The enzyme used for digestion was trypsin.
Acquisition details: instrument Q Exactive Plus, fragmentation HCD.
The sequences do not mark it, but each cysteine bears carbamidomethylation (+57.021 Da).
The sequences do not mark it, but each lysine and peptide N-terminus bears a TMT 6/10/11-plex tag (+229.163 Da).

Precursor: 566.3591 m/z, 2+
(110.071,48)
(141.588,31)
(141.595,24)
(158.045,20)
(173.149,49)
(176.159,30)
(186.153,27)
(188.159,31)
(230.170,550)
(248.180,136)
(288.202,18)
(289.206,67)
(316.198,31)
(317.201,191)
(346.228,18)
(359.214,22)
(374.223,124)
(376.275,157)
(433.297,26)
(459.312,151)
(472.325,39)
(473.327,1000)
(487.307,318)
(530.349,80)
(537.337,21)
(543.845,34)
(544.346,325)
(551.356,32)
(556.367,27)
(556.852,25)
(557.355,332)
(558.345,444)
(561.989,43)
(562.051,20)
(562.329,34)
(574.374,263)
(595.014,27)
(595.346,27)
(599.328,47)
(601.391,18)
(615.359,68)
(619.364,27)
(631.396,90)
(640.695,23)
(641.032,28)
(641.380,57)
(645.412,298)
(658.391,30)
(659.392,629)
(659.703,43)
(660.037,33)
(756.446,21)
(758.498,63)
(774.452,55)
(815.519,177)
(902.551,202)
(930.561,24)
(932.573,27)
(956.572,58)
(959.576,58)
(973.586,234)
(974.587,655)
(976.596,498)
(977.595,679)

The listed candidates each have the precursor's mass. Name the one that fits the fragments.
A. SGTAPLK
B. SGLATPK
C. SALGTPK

Answer: B, SGLATPK. Matched b and y ions: 6 for A, 12 for B and 10 for C.

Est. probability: 0.99
Fragment annotation: 230.170 -> whole tag; 289.206 -> a1; 317.201 -> b1; 346.228 -> a2; 374.223 -> b2; 376.275 -> y1; 459.312 -> a3; 473.327 -> y2; 487.307 -> b3; 530.349 -> a4; 556.367 -> y3-H2O; 557.355 -> precursor-H2O++; 558.345 -> b4; 574.374 -> y3; 631.396 -> a5; 641.380 -> b5-H2O; 645.412 -> y4; 659.392 -> b5; 756.446 -> b6; 758.498 -> y5; 815.519 -> y6